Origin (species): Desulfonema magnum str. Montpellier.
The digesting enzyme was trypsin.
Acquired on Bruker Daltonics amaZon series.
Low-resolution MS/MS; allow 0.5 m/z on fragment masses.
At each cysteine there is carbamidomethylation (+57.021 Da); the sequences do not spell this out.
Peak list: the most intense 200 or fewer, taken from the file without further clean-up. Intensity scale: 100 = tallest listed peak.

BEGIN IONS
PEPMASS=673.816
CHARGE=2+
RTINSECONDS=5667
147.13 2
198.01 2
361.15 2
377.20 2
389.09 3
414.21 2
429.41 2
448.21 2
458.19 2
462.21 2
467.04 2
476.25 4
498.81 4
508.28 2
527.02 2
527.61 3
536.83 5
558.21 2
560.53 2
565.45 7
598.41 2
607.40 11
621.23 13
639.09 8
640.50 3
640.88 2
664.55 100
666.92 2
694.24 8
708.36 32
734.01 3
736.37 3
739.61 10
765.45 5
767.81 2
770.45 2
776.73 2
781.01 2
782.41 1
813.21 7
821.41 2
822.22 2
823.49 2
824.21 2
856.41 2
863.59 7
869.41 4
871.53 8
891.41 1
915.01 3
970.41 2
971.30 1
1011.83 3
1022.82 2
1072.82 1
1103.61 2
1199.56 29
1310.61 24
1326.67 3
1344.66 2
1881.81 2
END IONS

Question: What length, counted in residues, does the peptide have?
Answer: A total of 11 residues.

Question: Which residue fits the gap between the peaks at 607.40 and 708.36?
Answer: Peak-to-peak difference 100.96; matches threonine (T), residue mass 101.05.

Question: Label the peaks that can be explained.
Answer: 147.13 y1, 389.09 b3, 448.21 a4, 476.25 b4, 536.83 y9²⁺, 607.40 y5, 621.23 b5-H2O, 639.09 b5, 664.55 precursor-H2O²⁺, 708.36 y6, 871.53 y7, 970.41 b8

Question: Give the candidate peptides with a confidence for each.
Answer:
1. (pyro)-QYNSYTTEMVK, probability 99%

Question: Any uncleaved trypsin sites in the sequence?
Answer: None present.

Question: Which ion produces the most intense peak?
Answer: m/z 664.55, ion precursor-H2O²⁺, the whole peptide after loss of water.

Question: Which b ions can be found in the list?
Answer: b3, b4, b5 and b8.

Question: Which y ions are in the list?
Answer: y1, y5, y6, y7 and y9.